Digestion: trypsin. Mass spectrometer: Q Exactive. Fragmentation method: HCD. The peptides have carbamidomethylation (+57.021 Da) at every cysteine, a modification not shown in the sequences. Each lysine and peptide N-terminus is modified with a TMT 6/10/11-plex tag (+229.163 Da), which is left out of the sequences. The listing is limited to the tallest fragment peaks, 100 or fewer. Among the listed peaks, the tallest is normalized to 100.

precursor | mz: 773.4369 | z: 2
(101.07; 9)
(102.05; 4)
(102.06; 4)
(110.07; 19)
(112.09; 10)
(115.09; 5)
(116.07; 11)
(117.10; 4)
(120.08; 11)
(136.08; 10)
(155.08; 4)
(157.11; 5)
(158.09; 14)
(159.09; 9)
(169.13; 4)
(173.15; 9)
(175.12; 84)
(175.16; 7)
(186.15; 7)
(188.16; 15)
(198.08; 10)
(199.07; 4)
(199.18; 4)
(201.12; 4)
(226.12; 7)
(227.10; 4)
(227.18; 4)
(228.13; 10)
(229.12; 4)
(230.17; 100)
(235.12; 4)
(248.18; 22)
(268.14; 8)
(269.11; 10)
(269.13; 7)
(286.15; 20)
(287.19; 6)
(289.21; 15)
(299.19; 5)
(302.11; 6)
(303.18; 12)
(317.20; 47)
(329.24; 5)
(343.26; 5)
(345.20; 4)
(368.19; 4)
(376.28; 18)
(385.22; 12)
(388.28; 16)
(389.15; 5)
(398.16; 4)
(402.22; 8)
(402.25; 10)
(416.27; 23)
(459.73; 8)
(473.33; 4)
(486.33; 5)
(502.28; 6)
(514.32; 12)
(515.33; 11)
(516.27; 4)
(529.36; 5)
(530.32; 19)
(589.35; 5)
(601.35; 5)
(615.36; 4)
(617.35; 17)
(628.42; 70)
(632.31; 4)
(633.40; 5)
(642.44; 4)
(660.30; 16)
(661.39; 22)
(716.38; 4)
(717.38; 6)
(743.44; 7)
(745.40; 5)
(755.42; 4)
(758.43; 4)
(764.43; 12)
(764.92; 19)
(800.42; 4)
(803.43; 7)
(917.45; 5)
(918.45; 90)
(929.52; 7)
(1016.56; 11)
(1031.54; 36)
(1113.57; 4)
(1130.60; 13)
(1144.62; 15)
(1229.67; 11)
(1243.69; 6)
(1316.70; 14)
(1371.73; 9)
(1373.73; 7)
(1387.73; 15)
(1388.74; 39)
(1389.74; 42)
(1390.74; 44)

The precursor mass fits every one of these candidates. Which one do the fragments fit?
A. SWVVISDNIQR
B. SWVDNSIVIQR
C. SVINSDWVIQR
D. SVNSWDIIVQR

SVNSWDIIVQR (D).

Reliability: 99%
Identified fragments:
ion	m/z
y(1)	175.12
y(2)	303.18
y(3)	402.25
y(4)	515.33
y(5)	628.42
y(6)	743.44
y(7)	929.52
y(8)	1016.56
y(9)	1130.60
y(10)	1229.67
b(1)	317.20
b(2)	416.27
b(3)	530.32
b(4)	617.35
b(5)	803.43
b(6)	918.45
b(7)	1031.54
b(8)	1144.62
b(9)	1243.69
y(1)-H2O	157.11
y(1)-NH3	158.09
y(2)-NH3	286.15
y(3)-NH3	385.22
y(9)-NH3	1113.57
a(1)	289.21
a(2)	388.28
a(4)	589.35
prec-H2O^2+	764.43
prec-NH3^2+	764.92
internal-II-CO	199.18
internal-DI-CO	201.12
internal-II	227.18
internal-VQ	228.13
internal-DI	229.12
internal-WD	302.11
internal-SWD	389.15
immonium Q	101.07
immonium R-NH3	112.09
immonium W	159.09
whole tag	230.17